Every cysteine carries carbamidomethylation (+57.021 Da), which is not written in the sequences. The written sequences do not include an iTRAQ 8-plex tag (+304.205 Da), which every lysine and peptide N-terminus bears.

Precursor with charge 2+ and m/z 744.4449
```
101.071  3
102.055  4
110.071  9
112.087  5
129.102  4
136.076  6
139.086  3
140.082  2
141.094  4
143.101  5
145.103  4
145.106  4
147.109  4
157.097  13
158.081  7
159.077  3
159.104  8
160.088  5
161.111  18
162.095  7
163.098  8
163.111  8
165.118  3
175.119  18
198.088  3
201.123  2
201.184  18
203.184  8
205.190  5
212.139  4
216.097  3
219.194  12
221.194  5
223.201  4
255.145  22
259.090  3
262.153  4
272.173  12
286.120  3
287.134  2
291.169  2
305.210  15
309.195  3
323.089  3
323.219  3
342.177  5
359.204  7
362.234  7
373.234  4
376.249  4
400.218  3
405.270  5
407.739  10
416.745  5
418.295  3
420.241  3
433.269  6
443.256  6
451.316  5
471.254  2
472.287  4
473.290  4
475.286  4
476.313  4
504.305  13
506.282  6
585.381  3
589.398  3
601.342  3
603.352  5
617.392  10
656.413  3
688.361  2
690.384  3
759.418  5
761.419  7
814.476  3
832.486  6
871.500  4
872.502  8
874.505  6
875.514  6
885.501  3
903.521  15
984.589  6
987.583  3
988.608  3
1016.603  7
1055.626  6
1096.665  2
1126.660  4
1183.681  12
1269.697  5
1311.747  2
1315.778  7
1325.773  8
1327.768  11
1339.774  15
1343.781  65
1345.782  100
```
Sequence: GAALQSAILSPR [99%]
PTMs: only the fixed ones | Monoisotopic mass: 1486.8774 Da | Precursor mass error: -1.5 ppm | Share of listed intensity explained: 26% | Bonds covered: 10 of 11 | Observed mass: 1486.875 Da | Order taken from the database: Q5-S6
Matched peaks: Q immonium = 101.071, R-NH3 immonium = 112.087, y1 = 175.119, y2-NH3 = 255.145, y2 = 272.173, int(QSA) = 287.134, y3-NH3 = 342.177, y3 = 359.204, b1 = 362.234, int(ALQS) = 400.218, a2 = 405.270, b2 = 433.269, y4 = 472.287, a3 = 476.313, b3 = 504.305, y5 = 585.381, a4 = 589.398, b4 = 617.392, y6 = 656.413, b6-H2O = 814.476, b6 = 832.486, y8 = 871.500, b7-H2O = 885.501, b7 = 903.521, y9 = 984.589, a8 = 988.608, b8 = 1016.603, y10 = 1055.626, y11 = 1126.660

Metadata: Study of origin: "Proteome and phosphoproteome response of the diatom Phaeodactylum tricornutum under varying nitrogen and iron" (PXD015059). Taxonomy: Phaeodactylum tricornutum. Conditions of this sample: material: cells. For digestion, trypsin was used. What were the spectra measured on? LTQ Orbitrap Velos.